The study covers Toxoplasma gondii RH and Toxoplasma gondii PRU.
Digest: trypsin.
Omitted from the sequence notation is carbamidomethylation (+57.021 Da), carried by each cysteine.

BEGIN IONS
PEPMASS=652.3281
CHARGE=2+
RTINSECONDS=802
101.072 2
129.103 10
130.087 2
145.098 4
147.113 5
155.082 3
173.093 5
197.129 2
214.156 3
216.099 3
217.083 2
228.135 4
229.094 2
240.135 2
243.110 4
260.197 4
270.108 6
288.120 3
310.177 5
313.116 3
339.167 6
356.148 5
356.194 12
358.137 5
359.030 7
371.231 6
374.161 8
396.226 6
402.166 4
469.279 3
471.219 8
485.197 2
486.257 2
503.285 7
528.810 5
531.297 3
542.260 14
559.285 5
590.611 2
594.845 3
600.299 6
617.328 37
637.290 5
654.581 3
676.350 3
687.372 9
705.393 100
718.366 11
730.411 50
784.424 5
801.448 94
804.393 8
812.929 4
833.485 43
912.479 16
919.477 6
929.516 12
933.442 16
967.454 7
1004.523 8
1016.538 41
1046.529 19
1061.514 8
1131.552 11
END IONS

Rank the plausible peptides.
ATDSQALNNELK - 99%

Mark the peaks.
147.11 y1 +K, 260.20 y2 +L, 503.29 y4 +NE, 617.33 y5 +N, 730.41 y6 +L, 801.45 y7 +A, 929.52 y8 +Q, 1016.54 y9 +S, 173.09 b2 +AT, 288.12 b3 +D, 129.10 y1-H2O, 130.09 y1-NH3, 371.23 y3-H2O, 486.26 y4-NH3, 600.30 y5-NH3, 784.42 y7-NH3, 912.48 y8-NH3, 155.08 b2-H2O, 270.11 b3-H2O, 485.20 b5-H2O, 145.10 a2, 216.10 SQ internal, 217.08 TD internal, 229.09 NN internal, 358.14 NNE internal, 402.17 DSQA internal, 471.22 LNNE internal, 101.07 Q immonium
Likely interfering peptide: LNQLKPGLQYK [z=2] - 228.14 b2, 310.18 y2, 356.19 b3, 469.28 b4, 705.39 y6, 833.49 y7